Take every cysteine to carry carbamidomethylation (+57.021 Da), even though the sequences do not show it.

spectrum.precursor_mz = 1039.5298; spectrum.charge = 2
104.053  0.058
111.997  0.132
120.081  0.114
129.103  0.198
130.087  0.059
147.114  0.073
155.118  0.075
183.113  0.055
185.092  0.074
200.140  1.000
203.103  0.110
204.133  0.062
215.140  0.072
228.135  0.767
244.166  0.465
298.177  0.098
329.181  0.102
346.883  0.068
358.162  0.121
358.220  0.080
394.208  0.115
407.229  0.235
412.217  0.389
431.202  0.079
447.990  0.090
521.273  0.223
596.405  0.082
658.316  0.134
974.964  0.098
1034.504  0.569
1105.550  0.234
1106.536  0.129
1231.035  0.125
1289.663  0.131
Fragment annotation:
104.053	imm. M
129.103	y1-H2O
130.087	y1-NH3
147.114	y1
185.092	internal TT-H2O
200.140	a2
203.103	internal TT
215.140	internal IT
228.135	b2
244.166	y2
329.181	b3
358.162	internal VEE
407.229	y3
412.217	b4-H2O
521.273	y4
1034.504	y9
1105.550	y10
1289.663	y12
Match: NITTIDMALAGVEEVNYPK (secure)
Mods: none; Molecular formula: C91H148N22O31S; Calculated monoisotopic mass: 2077.0402 Da; Backbone bonds with an ion: 9 of 18; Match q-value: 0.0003; Protein match: Pyruvate ferredoxin/flavodoxin oxidoreductase (TPE_0803, S6A867); Position in protein: 601-619; Precursor neutral mass: 2077.045 Da

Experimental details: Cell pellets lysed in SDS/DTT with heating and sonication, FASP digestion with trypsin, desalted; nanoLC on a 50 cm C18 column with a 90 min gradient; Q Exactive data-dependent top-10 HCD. Experimental condition: organism: Treponema pedis; material: cell pellet. The digesting enzyme was trypsin. Analysis was carried out on Q Exactive.